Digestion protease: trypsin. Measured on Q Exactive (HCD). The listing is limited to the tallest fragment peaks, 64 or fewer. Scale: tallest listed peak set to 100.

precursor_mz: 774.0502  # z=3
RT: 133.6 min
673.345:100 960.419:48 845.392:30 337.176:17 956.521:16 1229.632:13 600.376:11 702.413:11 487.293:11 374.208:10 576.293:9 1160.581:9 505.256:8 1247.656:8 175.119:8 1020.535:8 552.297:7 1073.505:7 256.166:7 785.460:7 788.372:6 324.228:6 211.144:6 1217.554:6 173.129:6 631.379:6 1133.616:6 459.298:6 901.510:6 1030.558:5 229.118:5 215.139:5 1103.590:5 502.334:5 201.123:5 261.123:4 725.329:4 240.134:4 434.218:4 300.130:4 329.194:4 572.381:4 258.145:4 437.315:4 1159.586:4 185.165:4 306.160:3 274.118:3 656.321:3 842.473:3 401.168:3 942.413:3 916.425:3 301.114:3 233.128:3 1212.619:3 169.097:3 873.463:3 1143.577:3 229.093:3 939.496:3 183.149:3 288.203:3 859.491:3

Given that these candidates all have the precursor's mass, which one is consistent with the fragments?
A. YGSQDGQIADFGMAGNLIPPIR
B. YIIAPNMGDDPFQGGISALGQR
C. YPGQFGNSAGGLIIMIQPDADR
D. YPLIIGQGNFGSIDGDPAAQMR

Answer: D

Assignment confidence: confident
Peaks accounted for:
175.119  y1
306.160  y2
434.218  y3
505.256  y4
576.293  y5
673.345  y6
337.176  y6^2+
788.372  y7
845.392  y8
960.419  y9
1073.505  y10
1217.554  y12
261.123  b2
374.208  b3
487.293  b4
600.376  b5
785.460  b7
842.473  b8
956.521  b9
1103.590  b10
656.321  y6-NH3
942.413  y9-H2O
939.496  b9-NH3
1143.577  b11-NH3
1229.632  b12-H2O
233.128  a2
459.298  a4
572.381  a5
1160.581  prec^2+
169.097  int. PA
173.129  int. SI-CO
183.149  int. PL-CO
201.123  int. SI
211.144  int. PL
229.118  int. ID
240.134  int. PAA
258.145  int. GSI
300.130  int. QGN
324.228  int. PLI
401.168  int. IDGD
437.315  int. PLII